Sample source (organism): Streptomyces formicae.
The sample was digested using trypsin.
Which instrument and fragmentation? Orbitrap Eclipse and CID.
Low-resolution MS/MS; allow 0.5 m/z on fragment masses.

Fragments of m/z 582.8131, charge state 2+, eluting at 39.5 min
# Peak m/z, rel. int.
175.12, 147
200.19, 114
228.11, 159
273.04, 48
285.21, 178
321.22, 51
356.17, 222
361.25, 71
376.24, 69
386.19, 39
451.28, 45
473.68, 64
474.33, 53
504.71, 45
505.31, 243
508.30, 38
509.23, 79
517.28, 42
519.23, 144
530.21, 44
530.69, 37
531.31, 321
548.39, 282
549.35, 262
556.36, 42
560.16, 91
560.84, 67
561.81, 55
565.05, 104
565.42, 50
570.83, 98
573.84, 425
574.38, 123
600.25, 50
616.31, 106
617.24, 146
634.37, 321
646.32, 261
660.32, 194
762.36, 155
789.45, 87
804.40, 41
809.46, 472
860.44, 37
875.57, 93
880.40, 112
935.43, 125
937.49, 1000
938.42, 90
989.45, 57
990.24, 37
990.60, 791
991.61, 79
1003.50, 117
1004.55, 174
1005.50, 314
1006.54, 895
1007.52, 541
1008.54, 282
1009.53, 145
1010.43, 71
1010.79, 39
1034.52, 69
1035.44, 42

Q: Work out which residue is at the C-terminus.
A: The residue is arginine (R).

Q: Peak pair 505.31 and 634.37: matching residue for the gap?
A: That is a gap of 129.06, so it matches glutamate (E) (residue mass 129.04).

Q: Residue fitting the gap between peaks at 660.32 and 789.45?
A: Gap: 129.13 | Match: glutamate (E) | Residue mass: 129.04

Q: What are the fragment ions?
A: 175.12 = y1; 273.04 = y2-NH3; 376.24 = b1; 505.31 = b2; 531.31 = y4; 573.84 = parent-H2O^2; 616.31 = b3-H2O; 634.37 = b3; 660.32 = y5; 762.36 = b4; 789.45 = y6; 875.57 = b5; 990.60 = b6; 991.61 = b6 iso1

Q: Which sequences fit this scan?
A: (+304.21)-AEEQLDR (99%)

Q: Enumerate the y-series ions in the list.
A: y1, y4, y5 and y6.